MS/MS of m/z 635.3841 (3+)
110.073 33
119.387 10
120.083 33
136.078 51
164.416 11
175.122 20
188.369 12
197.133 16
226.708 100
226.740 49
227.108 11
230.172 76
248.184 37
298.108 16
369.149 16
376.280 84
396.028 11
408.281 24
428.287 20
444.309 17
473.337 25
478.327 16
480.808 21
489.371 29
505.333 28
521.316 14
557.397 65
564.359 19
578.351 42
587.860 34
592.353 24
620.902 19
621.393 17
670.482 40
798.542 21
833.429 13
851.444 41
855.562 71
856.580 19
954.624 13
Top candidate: [+229.1629]-TIILQGVVGSDSEK[+229.1629], confident, 99%
Formula: C78[13C]8H148N18[15N]2O27
Calculated mass: 1903.1032 Da
Share of listed intensity explained: 40%
Cleavages seen: 10 of 13
Order not fixed by the main ion series: T1-I2, G9-D11
Peak labels: y1 at 376.280, y2 at 505.333, y3 at 592.353, y6 at 851.444, b2 at 444.309, b3 at 557.397, b4 at 670.482, b5 at 798.542, b6 at 855.562, b7 at 954.624, y6-18 at 833.429, whole tag at 230.172

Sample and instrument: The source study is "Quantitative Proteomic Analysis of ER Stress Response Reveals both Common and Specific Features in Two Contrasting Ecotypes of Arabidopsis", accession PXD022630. Taxon: Arabidopsis thaliana. Sample conditions: material: whole seedlings. Protein cleavage by trypsin. Spectra were acquired by HCD fragmentation; the instrument was Q Exactive.